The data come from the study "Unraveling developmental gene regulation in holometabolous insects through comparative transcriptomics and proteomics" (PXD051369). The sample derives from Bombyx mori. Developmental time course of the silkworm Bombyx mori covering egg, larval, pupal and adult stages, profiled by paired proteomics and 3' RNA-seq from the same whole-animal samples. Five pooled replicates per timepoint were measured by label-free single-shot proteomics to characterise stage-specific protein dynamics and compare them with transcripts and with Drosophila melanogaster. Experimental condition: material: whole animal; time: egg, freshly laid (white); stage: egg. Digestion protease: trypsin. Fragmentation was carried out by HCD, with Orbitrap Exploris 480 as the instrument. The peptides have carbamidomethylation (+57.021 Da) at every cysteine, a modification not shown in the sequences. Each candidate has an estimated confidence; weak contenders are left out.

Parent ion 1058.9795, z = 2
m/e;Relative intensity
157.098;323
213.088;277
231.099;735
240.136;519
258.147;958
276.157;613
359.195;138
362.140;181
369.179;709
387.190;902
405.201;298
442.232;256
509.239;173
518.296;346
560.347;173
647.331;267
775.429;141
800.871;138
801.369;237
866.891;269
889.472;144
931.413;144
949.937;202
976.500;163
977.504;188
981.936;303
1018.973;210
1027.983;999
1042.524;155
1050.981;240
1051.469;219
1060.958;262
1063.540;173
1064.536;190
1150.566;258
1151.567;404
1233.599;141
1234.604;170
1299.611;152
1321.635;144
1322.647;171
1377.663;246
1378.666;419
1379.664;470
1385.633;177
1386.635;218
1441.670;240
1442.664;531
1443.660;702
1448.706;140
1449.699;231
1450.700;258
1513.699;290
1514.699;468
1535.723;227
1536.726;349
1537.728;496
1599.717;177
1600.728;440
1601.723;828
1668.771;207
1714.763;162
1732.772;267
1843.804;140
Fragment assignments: 276.16 [y2] | 405.20 [y3] | 647.33 [y5] | 775.43 [y6] | 889.47 [y7] | 976.50 [y8] | 1063.54 [y9] | 1150.57 [y10] | 1441.67 [y13] | 1599.72 [y15] | 157.10 [b2] | 258.15 [b3] | 387.19 [b4] | 1233.60 [y11-CH4SO] | 1377.66 [y13-CH4SO] | 1448.71 [y14-CH4SO] | 1535.72 [y15-CH4SO] | 240.14 [b3-H2O] | 369.18 [b4-H2O] | 359.20 [a4] | 362.14 [internal TEM] | 977.50 [y8 iso1] | 1064.54 [y9 iso1] | 1234.60 [y11-CH4SO iso1] | 1449.70 [y14-CH4SO iso1] | 1450.70 [y14-CH4SO iso2] | 1536.73 [y15-CH4SO iso1] | 1537.73 [y15-CH4SO iso2]
Suggested sequence: GVTEMSAGSM(+15.99)SSSNKELEEK (0.99)
Modifications: oxidation on M10; Elemental formula: C83H141N23O37S2; Monoisotopic mass: 2115.9300 Da; Matched intensity: 43%; Bond coverage: 13 of 19; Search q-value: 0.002; Source protein: Low molecular mass lipoprotein 4 (LP4, Q00801); Protein positions: 17-36